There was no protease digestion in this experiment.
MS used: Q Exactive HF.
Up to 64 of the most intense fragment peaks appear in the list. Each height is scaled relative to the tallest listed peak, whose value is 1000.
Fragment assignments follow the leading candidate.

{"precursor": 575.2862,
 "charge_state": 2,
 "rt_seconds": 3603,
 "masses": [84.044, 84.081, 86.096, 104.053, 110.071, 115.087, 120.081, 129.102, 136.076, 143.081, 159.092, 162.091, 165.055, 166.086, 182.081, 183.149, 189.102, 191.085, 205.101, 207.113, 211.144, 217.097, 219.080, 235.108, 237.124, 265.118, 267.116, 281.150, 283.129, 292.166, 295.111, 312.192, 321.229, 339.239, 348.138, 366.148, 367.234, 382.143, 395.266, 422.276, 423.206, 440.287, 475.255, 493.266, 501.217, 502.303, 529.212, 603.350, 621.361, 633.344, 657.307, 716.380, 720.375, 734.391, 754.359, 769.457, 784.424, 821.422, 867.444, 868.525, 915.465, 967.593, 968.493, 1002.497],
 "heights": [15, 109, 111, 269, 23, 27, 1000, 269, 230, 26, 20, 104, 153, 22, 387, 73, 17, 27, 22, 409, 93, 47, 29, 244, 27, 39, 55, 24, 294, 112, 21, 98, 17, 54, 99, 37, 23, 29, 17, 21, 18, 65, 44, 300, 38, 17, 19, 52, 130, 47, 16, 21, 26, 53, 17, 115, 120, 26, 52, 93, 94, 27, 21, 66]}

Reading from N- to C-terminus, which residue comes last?
The residue is tyrosine (Y).

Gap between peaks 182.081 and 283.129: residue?
Delta = 101.048; match: threonine (T) (residue mass 101.048).

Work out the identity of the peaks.
  182.081 y1
  283.129 y2
  493.266 y4
  621.361 y5
  784.424 y6
  915.465 y7
  1002.497 y8
  235.108 b2
  366.148 b3
  529.212 b4
  657.307 b5
  754.359 b6
  867.444 b7
  968.493 b8
  265.118 y2-H2O
  475.255 y4-H2O
  603.350 y5-H2O
  217.097 b2-H2O
  348.138 b3-H2O
  207.113 a2
  501.217 a4
  183.149 int PI-CO
  191.085 int SM-CO
  211.144 int PI
  219.080 int SM
  267.116 int MY-CO
  292.166 int YK
  295.111 int MY
  312.192 int PIT
  339.239 int KPI
  382.143 int SMY
  423.206 int MYK
  440.287 int KPIT
  502.303 int YKPI
  84.081 imm. K-NH3
  86.096 imm. L/I
  104.053 imm. M
  120.081 imm. F
  136.076 imm. Y

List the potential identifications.
FSMYKPITY
Est. probability: 99%
Close rivals: none found